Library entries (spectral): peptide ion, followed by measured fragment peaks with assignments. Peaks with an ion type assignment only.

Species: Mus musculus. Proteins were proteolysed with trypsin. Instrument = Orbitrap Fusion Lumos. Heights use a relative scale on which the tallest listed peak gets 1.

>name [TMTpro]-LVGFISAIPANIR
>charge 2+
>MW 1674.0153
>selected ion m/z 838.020
mz,Height,annotation
120.081,0.195,imm F
158.093,0.103,y1-17
169.098,0.080,PA internal
175.119,0.599,y1
283.142,0.283,PAN internal
288.203,0.136,y2
305.216,0.515,intact tag
385.221,0.241,y3-17
390.305,0.509,a1
396.227,0.236,IPAN internal
418.300,1.000,b1
489.374,0.101,a2
517.372,0.286,b2
553.310,0.511,y5-17
570.340,0.624,y5
574.390,0.254,b3
666.397,0.111,y6-17
683.424,0.334,y6
693.465,0.183,a4
721.458,0.491,b4
754.460,0.203,y7
834.548,0.176,b5
841.494,0.344,y8
903.566,0.103,b6-18
921.577,0.172,b6
954.573,0.243,y9
974.607,0.112,b7-18
992.620,0.252,b7
1101.651,0.139,y10
1105.695,0.097,b8
1158.672,0.745,y11
1257.734,0.762,y12
1370.826,0.227,b11-17
1500.892,0.090,b12
Match confidence: 0.99

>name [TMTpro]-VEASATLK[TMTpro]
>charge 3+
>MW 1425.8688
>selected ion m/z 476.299
mz,Height,annotation
102.056,0.057,imm E
141.067,0.045,AS-18 internal
145.097,0.021,AT-28 internal
155.082,0.044,AT-18 internal
159.078,0.028,AS internal
173.093,0.028,AT internal
187.145,0.165,TL-28 internal
197.129,0.034,TL-18 internal
215.140,0.017,TL internal
305.215,0.119,intact tag
376.292,0.085,a1
404.285,0.327,b1
451.322,1.000,y1
505.332,0.035,a2
533.327,0.457,b2
564.406,0.251,y2
576.373,0.046,a3
604.365,0.413,b3
663.404,0.053,a4
665.454,0.123,y3
673.386,0.285,b4-18
691.398,0.321,b4
718.480,0.026,y4-18
734.438,0.042,a5
736.489,0.023,y4
744.424,0.073,b5-18
762.432,0.148,b5
845.477,0.113,b6-18
863.485,0.040,b6
Match confidence: 0.99

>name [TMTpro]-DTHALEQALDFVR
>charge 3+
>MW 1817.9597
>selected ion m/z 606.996
mz,Height,annotation
110.072,1.000,imm H
120.081,0.183,imm F
175.120,0.317,y1
239.117,0.097,TH internal
329.681,0.496,b3^2
365.199,0.415,b4^2
420.240,0.370,b1
421.259,0.308,y3
503.279,0.090,b2-18
521.289,0.465,b2
630.362,0.133,a3
649.373,0.106,y5
658.358,0.167,b3
720.404,0.203,y6
729.385,0.082,b4
831.447,0.167,y7-17
848.463,0.190,y7
977.516,0.272,y8
1090.589,0.248,y9
1161.616,0.138,y10
Match confidence: 0.99

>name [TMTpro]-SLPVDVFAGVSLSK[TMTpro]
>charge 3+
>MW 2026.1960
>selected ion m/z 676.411
mz,Height,annotation
120.081,0.438,imm F
187.109,0.055,VS internal
197.131,0.031,PV internal
219.114,0.040,FA internal
276.135,0.038,FAG internal
305.217,0.147,intact tag
312.157,0.228,PVD internal
392.250,0.106,b1
451.323,0.425,y1
487.325,0.036,b2-18
505.334,0.508,b2
538.354,0.368,y2
651.438,0.096,y3
701.459,0.123,b4
738.479,0.199,y4
816.483,1.000,b5
894.559,0.068,y6
915.552,0.314,b6
1062.632,0.038,b7
Match confidence: 0.99

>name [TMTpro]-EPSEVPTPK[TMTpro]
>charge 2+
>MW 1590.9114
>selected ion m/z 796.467
mz,Height,annotation
305.216,0.213,intact tag
406.264,0.150,a1
434.261,0.595,b1
451.321,0.057,y1
548.376,1.000,y2
649.427,0.090,y3
719.390,0.120,a4
746.477,0.509,y4
747.377,0.475,b4
818.460,0.067,a5
845.547,0.114,y5
846.462,0.196,b5
1158.672,0.088,y8
Match confidence: 0.99